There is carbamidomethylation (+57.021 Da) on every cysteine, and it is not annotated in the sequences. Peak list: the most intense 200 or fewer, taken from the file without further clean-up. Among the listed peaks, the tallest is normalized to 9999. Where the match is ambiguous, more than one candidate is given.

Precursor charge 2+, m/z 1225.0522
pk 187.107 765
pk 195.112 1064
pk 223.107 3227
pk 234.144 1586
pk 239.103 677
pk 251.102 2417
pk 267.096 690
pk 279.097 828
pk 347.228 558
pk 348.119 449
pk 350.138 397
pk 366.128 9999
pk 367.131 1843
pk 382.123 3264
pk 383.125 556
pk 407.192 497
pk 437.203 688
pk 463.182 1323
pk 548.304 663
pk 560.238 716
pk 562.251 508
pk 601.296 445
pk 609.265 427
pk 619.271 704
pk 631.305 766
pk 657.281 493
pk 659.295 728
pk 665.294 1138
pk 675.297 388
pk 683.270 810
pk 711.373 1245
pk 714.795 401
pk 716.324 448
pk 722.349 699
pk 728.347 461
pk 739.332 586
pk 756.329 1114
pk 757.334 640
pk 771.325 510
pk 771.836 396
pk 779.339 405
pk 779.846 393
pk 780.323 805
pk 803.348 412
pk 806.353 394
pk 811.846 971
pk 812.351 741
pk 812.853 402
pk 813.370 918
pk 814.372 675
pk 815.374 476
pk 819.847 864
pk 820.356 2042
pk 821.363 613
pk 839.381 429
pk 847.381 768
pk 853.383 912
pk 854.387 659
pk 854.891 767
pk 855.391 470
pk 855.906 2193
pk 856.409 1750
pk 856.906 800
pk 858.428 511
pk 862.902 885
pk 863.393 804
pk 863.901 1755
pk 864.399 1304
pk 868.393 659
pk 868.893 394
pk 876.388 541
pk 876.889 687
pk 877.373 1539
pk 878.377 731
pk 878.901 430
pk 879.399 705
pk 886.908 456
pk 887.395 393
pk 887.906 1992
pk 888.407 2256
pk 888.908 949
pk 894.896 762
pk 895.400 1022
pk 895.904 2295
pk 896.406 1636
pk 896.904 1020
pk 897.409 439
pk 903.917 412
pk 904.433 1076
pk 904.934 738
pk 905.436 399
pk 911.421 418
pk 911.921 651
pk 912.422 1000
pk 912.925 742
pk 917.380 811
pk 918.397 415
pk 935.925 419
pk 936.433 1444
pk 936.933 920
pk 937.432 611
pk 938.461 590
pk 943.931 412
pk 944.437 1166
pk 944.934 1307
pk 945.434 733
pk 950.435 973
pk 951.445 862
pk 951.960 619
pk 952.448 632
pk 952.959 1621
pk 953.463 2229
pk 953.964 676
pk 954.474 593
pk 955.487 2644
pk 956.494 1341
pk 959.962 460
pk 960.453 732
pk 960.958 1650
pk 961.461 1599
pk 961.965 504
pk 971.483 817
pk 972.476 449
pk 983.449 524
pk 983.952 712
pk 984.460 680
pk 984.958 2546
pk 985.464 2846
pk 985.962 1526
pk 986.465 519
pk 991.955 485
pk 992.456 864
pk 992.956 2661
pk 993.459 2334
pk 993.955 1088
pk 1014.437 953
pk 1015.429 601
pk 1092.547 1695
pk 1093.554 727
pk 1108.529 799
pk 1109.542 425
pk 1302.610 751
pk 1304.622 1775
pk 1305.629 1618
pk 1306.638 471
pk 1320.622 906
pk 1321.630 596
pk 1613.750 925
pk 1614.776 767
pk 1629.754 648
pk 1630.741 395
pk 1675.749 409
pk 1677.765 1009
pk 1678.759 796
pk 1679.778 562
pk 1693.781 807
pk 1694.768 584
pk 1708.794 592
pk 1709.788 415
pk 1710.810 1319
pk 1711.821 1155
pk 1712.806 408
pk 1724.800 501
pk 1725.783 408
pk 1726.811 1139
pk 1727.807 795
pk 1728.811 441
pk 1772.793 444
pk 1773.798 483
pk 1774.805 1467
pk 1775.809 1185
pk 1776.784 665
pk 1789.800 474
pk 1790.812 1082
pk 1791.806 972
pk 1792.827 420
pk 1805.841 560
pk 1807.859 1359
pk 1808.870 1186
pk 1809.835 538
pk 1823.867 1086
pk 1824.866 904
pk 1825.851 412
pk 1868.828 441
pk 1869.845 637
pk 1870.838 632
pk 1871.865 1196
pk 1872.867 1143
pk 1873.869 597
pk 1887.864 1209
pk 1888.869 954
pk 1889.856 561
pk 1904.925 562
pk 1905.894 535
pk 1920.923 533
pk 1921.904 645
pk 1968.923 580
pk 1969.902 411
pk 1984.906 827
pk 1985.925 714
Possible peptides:
- SYDVPPPPM(+15.99)EP(+15.99)DHPFYSNISK, probability 20%
- SYDVPPPP(+15.99)M(+15.99)EPDHPFYSNISK, probability 15%
- SYDVPP(+15.99)PPM(+15.99)EPDHPFYSNISK, probability 10%
- SYDVPPPPM(+15.99)EPDH(+15.99)PFYSNISK, probability 10%
- anything else, probability 45%
The site of the modification is ambiguous.
Observed mass: 2448.090 Da
Ion assignments, assuming the first:
y2: 234.144
y3: 347.228
y5: 548.304
y6: 711.373
y7: 858.428
y8: 955.487
y9: 1092.547
y11: 1320.622
y14^2+: 847.381
y15: 1790.812
y15^2+: 895.904
y16: 1887.864
y16^2+: 944.437
y17: 1984.906
y17^2+: 992.956
b2: 251.102
b3: 366.128
b5: 562.251
b6: 659.295
y8-17: 938.461
y11-18: 1302.610
y12-18^2+: 716.324
y14-64: 1629.754
y14-18: 1675.749
y15-64: 1726.811
y15-18: 1772.793
y15-64^2+: 863.901
y15-18^2+: 886.908
y15-17^2+: 887.395
y16-64: 1823.867
y16-18: 1869.845
y16-17^2+: 935.925
y17-64^2+: 960.958
y17-18^2+: 983.952
b3-18: 348.119
a2: 223.107
a6: 631.305
internal PFYSN: 609.265
internal PPPPM(+15.99)E: 665.294
internal PFYSNI: 722.349
b3 M+1: 367.131
y15-64^2+ M+1: 864.399
y15^2+ M+1: 896.406
y15^2+ M+2: 896.904
y15^2+ M+3: 897.409
y16^2+ M+1: 944.934
y16^2+ M+2: 945.434
y8 M+1: 956.494
y17-64^2+ M+1: 961.461
y17-64^2+ M+2: 961.965
y17-18^2+ M+1: 984.460
y17^2+ M+1: 993.459
y17^2+ M+2: 993.955
y9 M+1: 1093.554
y11 M+1: 1321.630
y15-64 M+1: 1727.807
y15-64 M+2: 1728.811
y15-18 M+1: 1773.798
y15 M+1: 1791.806
y16-64 M+1: 1824.866
y16-18 M+1: 1870.838
y16 M+1: 1888.869
y16 M+2: 1889.856
y17 M+1: 1985.925

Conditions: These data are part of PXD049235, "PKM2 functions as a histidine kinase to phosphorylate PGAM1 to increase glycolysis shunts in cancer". Organism of origin: Homo sapiens. Conditions of this sample: strain: A549; material: cells; extract: PGAM1 immunoprecipitate, in-gel digest. Proteins were subjected to digestion with trypsin. Fragmentation by HCD; spectra measured on Q Exactive HF.